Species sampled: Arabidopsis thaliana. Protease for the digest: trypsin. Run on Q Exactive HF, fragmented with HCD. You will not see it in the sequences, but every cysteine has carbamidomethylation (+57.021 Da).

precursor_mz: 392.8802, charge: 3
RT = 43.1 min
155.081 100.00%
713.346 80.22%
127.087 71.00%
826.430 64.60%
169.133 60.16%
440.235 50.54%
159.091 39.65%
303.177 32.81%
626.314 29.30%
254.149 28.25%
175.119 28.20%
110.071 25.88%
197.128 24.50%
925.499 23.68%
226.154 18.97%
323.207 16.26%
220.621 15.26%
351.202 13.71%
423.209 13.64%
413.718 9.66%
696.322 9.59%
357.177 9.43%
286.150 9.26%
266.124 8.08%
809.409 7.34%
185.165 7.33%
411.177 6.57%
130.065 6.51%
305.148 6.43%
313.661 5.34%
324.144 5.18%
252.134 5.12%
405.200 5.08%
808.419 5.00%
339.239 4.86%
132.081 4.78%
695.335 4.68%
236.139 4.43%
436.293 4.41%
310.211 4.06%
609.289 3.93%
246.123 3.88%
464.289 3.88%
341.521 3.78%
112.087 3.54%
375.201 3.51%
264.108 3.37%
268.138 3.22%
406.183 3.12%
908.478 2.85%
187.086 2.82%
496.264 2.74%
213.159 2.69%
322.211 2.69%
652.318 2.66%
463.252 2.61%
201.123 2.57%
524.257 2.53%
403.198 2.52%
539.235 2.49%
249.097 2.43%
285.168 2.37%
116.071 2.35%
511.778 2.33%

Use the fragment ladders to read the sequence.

Taking the precursor at m/z 392.8802 with its charge of 3+, we get a neutral mass of 1175.619 Da.

y series from the C-terminal end, starting value H2O + H+ (19.018):
y1 175.119: +156.101 = R
y2 303.177: +128.058 = Q
y3 440.235: +137.058 = H
y4 626.314: +186.079 = W
y5 713.346: +87.032 = S
y6 826.430: +113.084 = L/I
y7 925.499: +99.069 = V
Remaining mass between the last y ion and MH+: 251.13 = an unread stretch

The b ladder begins at 1.007 (a proton) and is read from the N-terminus:
b2 155.081: +154.074 = a gap consistent with G + P
b3 252.134: +97.053 = P
b4 351.202: +99.068 = V
b5 464.289: +113.087 = L/I

From these steps alone: [gap 154.074]PVLSWHQR. L is written for L/I.

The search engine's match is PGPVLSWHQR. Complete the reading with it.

The gap of 154.074 is PG, calculated 154.074.
The whole peptide comes to 1175.620 Da, against 1175.619 measured.

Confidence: 0.99
Matched peaks:
imm. H: 110.07
imm. R-NH3: 112.09
a2: 127.09
b2: 155.08
imm. W: 159.09
int. PV-CO: 169.13
y1: 175.12
int. VL-CO: 185.17
int. PV: 197.13
int. LS: 201.12
int. VL: 213.16
y3++: 220.62
b3: 252.13
int. GPV: 254.15
int. HQ: 266.12
y2-H2O: 285.17
y2-NH3: 286.15
y2: 303.18
y4-NH3++: 305.15
int. PVL: 310.21
y4++: 313.66
a4: 323.21
int. WH: 324.14
y8+++: 341.52
b4: 351.20
y5++: 357.18
int. SWH: 411.18
y6++: 413.72
y3-NH3: 423.21
a5: 436.29
y3: 440.24
y7++: 463.25
b5: 464.29
y8++: 511.78
int. LSWH: 524.26
int. SWHQ: 539.24
y4-NH3: 609.29
y4: 626.31
y5-H2O: 695.34
y5-NH3: 696.32
y5: 713.35
y6-H2O: 808.42
y6-NH3: 809.41
y6: 826.43
y7-NH3: 908.48
y7: 925.50